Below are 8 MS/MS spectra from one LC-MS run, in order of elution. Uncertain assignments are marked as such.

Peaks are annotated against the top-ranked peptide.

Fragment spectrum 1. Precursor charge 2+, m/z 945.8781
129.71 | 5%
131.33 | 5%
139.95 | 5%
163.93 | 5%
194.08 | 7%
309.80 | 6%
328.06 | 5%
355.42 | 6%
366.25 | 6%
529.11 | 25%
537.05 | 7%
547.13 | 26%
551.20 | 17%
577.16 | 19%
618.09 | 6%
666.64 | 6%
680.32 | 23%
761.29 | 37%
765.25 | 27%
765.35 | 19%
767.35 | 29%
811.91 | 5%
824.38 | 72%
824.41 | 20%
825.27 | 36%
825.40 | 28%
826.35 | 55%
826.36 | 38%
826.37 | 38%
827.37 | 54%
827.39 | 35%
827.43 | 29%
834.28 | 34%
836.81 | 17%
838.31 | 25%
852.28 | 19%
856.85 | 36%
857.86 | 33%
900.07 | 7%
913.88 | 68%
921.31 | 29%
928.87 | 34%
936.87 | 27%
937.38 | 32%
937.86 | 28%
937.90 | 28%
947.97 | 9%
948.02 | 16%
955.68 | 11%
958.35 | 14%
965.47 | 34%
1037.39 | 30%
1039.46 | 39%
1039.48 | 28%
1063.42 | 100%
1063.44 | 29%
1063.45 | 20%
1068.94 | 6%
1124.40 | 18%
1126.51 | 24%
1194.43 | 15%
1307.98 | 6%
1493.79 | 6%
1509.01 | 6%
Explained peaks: 680.32 [y7] | 767.35 [y8] | 824.38 [y9] | 1039.46 [y11] | 1126.51 [y12] | 765.25 [b6] | 852.28 [b7] | 1124.40 [b10] | 836.81 [y16-H2O++] | 834.28 [b7-H2O] | 921.31 [b8-H2O] | 936.87 [precursor-H2O++]
Top candidate: LSSSM[Oxidation]Y[Phospho]SSQGSSGSSQSK
Estimated probability: 0.90
Runners-up: -
Share of listed intensity explained: 23%
Residues the ladder does not order: L1-Y6, S8-Q9, S12-K18

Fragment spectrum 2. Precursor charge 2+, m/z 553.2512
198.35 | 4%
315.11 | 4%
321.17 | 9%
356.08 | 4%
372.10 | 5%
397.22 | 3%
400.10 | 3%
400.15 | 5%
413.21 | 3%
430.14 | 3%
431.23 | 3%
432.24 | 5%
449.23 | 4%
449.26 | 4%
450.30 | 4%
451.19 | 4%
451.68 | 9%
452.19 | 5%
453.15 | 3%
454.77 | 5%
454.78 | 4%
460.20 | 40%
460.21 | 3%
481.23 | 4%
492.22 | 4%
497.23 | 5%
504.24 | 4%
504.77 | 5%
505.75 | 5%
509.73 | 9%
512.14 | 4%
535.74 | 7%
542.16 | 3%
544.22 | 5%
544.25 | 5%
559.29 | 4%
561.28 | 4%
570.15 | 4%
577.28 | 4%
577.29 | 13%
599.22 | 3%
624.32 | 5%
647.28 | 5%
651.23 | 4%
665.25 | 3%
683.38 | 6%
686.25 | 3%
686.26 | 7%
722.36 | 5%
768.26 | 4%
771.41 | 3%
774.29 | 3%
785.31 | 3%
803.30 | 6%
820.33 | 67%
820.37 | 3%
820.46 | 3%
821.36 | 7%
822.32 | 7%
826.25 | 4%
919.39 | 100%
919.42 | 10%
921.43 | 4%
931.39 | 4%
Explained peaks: 321.17 [y3] | 449.23 [y4] | 577.29 [y5] | 820.33 [y6] | 919.39 [y7] | 460.20 [y7++] | 509.73 [y8++] | 785.31 [b6] | 431.23 [y4-H2O] | 559.29 [y5-H2O] | 803.30 [y6-NH3] | 451.19 [y7-H2O++] | 451.68 [y7-NH3++] | 544.25 [precursor-H2O++] | 372.10 [internal Y[Phospho]Q] | 599.22 [internal VY[Phospho]QQ]
Top candidate: SVVY[Phospho]QQSSK
Estimated probability: 0.99
Runners-up: -
Share of listed intensity explained: 57%
Residues the ladder does not order: S7-K9

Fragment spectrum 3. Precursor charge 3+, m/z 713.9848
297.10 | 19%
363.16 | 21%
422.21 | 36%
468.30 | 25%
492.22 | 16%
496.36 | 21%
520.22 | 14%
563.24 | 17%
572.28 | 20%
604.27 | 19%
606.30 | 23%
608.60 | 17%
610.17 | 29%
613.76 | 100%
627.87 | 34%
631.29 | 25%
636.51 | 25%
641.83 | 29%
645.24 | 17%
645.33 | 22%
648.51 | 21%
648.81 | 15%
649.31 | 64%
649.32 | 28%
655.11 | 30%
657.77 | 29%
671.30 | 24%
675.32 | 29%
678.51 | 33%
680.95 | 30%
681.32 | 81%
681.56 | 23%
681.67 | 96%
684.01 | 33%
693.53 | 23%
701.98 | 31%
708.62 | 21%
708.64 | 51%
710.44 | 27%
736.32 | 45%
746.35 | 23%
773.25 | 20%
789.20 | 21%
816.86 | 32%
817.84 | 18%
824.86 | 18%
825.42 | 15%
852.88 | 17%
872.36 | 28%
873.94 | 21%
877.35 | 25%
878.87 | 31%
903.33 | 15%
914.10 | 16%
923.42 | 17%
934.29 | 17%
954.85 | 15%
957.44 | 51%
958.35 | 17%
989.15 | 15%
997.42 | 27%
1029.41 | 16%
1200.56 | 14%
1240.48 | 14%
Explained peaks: 648.81 [y13++] | 824.86 [y16++] | 492.22 [b4] | 563.24 [b10++] | 613.76 [b11++] | 736.32 [b14++] | 817.84 [b15++] | 997.42 [b19++] | 825.42 [y17-H3PO4++] | 873.94 [y18-H3PO4++] | 957.44 [y19-H3PO4++] | 746.35 [b7-H3PO4] | 422.21 [b8-H3PO4++] | 681.32 [precursor-H3PO4+++]
Top candidate: KS[Phospho]PVGKS[Phospho]PPSTGSTYGSSQK
Estimated probability: 0.95
Runners-up: -
Share of listed intensity explained: 27%
Residues the ladder does not order: K1-V4, G5-S7, P8-S10, G12-T14, G16-Q19

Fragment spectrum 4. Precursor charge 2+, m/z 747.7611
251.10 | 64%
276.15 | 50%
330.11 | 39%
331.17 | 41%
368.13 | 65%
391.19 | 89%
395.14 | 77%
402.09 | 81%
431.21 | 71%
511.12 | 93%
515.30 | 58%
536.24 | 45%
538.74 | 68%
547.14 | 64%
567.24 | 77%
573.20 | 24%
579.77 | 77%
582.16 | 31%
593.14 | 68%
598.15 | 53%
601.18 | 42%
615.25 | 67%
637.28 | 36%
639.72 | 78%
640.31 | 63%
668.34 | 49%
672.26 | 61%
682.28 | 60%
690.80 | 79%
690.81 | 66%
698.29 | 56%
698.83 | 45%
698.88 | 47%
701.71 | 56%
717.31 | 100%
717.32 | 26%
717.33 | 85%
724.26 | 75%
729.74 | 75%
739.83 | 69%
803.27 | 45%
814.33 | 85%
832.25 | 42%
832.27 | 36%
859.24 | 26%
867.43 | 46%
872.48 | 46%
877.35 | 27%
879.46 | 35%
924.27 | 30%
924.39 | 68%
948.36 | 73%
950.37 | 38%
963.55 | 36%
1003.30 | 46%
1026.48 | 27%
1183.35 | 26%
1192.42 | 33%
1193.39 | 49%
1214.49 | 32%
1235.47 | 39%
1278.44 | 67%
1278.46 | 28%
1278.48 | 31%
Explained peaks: 276.15 [y2] | 391.19 [y3] | 717.31 [y5] | 877.35 [y6] | 948.36 [y7] | 1278.44 [y9] | 639.72 [y9++] | 547.14 [b4] | 536.24 [y4-H2O]
Top candidate: ESSY[Phospho]AC[Carbamidomethyl]YYDEK
Estimated probability: 0.90
Runners-up: ESS[Phospho]YAC[Carbamidomethyl]YYDEK (0.10)
Share of listed intensity explained: 17%
Residues the ladder does not order: E1-S2, S3-Y4, E10-K11

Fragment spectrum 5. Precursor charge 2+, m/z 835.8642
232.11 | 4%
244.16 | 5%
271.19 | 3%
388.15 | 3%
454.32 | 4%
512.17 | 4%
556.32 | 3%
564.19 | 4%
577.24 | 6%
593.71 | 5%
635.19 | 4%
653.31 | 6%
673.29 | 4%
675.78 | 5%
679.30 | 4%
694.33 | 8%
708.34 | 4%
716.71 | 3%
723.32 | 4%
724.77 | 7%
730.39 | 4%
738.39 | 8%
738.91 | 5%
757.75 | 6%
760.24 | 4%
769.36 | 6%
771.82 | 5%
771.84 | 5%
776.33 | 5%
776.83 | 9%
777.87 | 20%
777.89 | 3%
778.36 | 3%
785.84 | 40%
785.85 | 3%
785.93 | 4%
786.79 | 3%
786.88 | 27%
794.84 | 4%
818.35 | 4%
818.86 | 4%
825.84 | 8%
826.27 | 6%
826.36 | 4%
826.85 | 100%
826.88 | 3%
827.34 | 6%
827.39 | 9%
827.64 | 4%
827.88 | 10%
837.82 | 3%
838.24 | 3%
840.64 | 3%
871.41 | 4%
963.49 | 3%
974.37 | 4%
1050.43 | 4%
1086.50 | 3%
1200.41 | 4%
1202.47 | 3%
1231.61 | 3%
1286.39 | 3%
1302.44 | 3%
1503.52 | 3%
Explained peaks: 244.16 [y2] | 708.34 [y6] | 673.29 [y11++] | 1050.43 [b9] | 1200.41 [b10-NH3] | 786.88 [precursor-H3PO4++] | 826.85 [precursor-H2O++] | 827.34 [precursor-NH3++]
Top candidate: EPVANS[Phospho]RESS[Phospho]PLPK
Estimated probability: 0.55
Runners-up: EPVANSRES[Phospho]S[Phospho]PLPK (0.30); something unlisted (0.15)

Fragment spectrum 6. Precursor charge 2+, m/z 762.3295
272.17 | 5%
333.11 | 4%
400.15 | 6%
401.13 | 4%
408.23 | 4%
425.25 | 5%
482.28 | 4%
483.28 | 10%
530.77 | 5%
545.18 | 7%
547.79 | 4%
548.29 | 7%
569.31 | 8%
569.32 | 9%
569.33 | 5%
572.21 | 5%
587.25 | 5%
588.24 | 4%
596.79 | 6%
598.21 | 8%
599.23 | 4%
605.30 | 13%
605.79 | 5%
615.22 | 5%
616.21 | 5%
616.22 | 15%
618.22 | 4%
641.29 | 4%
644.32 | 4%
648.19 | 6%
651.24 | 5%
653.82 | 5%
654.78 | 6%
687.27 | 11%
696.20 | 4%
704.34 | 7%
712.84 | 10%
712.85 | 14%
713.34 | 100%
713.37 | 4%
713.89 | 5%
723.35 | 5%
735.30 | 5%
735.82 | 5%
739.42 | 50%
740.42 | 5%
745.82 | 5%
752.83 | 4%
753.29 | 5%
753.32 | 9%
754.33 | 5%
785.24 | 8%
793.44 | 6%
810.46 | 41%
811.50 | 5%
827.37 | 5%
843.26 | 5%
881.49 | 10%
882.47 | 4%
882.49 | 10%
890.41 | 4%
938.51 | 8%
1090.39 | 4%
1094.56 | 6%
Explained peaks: 482.28 [y4] | 569.31 [y5] | 739.42 [y7] | 810.46 [y8] | 881.49 [y9] | 938.51 [y10] | 596.79 [y12++] | 785.24 [b8] | 408.23 [y3-NH3] | 793.44 [y8-NH3] | 1094.56 [y12-H3PO4] | 547.79 [y12-H3PO4++] | 605.30 [y13-H3PO4++] | 401.13 [b4-H3PO4] | 545.18 [b6-H3PO4] | 616.22 [b7-H3PO4] | 687.27 [b8-H3PO4] | 713.34 [precursor-H3PO4++] | 753.32 [precursor-H2O++] | 882.49 [y9 iso1]
Top candidate: SEDS[Phospho]SGAAGLSGLHR
Estimated probability: 0.65
Runners-up: SEDSS[Phospho]GAAGLSGLHR (0.35)

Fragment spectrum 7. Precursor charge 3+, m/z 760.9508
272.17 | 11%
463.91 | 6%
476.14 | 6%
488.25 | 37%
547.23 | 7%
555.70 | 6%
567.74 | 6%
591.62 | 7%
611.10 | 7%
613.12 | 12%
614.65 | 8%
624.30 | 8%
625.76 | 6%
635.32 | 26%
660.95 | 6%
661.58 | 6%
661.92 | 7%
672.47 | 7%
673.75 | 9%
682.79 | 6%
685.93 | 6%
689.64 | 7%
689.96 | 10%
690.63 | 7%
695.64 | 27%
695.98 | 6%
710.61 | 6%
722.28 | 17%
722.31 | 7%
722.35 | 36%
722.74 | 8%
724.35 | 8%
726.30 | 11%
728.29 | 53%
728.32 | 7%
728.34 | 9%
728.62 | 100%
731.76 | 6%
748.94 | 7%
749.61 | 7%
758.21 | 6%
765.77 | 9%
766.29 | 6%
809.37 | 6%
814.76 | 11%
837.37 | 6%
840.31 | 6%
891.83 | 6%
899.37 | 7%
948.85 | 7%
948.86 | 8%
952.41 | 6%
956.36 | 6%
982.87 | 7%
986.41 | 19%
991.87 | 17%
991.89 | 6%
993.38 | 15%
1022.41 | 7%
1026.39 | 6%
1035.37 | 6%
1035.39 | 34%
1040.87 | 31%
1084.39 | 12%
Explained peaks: 272.17 [y2] | 488.25 [y4] | 635.32 [y5] | 722.35 [y6] | 837.37 [y7] | 952.41 [y8] | 1040.87 [y17++] | 1084.39 [y18++] | 722.74 [b12++] | 1022.41 [y9-NH3] | 547.23 [y10-NH3++] | 991.87 [y17-H3PO4++] | 1035.39 [y18-H3PO4++] | 673.75 [b12-H3PO4++] | 814.76 [b14-H2O++] | 891.83 [b16-H3PO4++] | 956.36 [b17-H3PO4++] | 728.29 [precursor-H3PO4+++] | 728.62 [precursor-H3PO4+++ iso1]
Top candidate: LSSSDRY[Phospho]S[Phospho]DASDDSFSEPR
Estimated probability: 0.20
Runners-up: LSSS[Phospho]DRY[Phospho]SDASDDSFSEPR (0.15); LSSS[Phospho]DRYS[Phospho]DASDDSFSEPR (0.10); LSS[Phospho]SDRY[Phospho]SDASDDSFSEPR (0.10); something unlisted (0.45)

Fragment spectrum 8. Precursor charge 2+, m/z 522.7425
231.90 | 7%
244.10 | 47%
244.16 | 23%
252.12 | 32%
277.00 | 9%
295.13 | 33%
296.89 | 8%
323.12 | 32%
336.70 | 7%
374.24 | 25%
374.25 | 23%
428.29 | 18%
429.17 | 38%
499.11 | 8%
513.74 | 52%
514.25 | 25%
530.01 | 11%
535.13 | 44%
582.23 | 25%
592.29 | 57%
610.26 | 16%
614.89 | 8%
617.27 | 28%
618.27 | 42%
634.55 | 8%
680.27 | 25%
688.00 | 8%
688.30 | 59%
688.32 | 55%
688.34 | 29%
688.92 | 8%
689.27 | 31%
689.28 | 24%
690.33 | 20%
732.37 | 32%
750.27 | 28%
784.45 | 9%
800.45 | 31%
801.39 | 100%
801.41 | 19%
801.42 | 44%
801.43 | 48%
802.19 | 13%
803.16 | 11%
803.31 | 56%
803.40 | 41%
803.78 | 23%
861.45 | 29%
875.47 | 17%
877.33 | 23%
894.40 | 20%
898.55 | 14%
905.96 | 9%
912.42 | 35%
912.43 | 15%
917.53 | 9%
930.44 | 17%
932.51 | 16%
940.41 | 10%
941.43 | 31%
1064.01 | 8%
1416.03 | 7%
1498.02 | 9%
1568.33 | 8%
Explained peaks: 374.24 [y3] | 617.27 [y4] | 688.30 [y5] | 801.39 [y6] | 930.44 [y7] | 912.42 [y7-H2O] | 513.74 [precursor-H2O++]
Top candidate: NEIAY[Phospho]LNK
Estimated probability: 0.99
Runners-up: -
Share of listed intensity explained: 20%
Residues the ladder does not order: L6-K8

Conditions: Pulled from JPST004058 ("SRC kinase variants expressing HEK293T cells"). The origin of the sample is Homo sapiens. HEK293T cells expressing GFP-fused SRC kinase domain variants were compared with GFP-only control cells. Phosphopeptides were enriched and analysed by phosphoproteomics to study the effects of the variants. Sample conditions: strain: HEK293T; material: cell lysate; extract: TiO2 phosphopeptide enrichment. Enzyme: trypsin.